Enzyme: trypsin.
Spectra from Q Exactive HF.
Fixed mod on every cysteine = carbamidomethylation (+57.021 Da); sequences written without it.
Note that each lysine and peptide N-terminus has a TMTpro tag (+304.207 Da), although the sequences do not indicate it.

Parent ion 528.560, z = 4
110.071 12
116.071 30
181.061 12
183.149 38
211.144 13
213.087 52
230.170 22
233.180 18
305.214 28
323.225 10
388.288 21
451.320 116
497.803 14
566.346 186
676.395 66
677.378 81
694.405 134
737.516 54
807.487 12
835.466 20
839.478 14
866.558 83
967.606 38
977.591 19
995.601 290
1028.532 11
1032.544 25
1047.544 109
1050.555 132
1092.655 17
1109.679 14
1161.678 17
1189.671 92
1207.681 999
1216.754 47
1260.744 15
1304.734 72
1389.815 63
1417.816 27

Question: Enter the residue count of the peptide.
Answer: 10 residues long.

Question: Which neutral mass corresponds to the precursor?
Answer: With 1.00728 as the proton mass, (m/z − 1.00728) × 4 = 2110.211 Da.

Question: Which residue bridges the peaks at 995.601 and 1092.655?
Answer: The match is proline (P): gap 97.054, residue mass 97.053.

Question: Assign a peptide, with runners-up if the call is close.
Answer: KEEPDPLQDK, 99%

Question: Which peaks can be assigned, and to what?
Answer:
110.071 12 ?
116.071 30 ?
181.061 12 ?
183.149 38 int(PL-CO)
211.144 13 int(PL)
213.087 52 int(PD)
230.170 22 ?
233.180 18 ?
305.214 28 whole tag
323.225 10 ?
388.288 21 ?
451.320 116 y1
497.803 14 ?
566.346 186 y2
676.395 66 y3-H2O
677.378 81 y3-NH3
694.405 134 y3
737.516 54 b1
807.487 12 y4
835.466 20 ?
839.478 14 ?
866.558 83 b2
967.606 38 a3
977.591 19 b3-H2O
995.601 290 b3
1028.532 11 ?
1032.544 25 ?
1047.544 109 ?
1050.555 132 ?
1092.655 17 b4
1109.679 14 ?
1161.678 17 ?
1189.671 92 b5-H2O
1207.681 999 b5
1216.754 47 ?
1260.744 15 ?
1304.734 72 b6
1389.815 63 a7
1417.816 27 b7

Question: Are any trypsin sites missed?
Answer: 1, located after K1.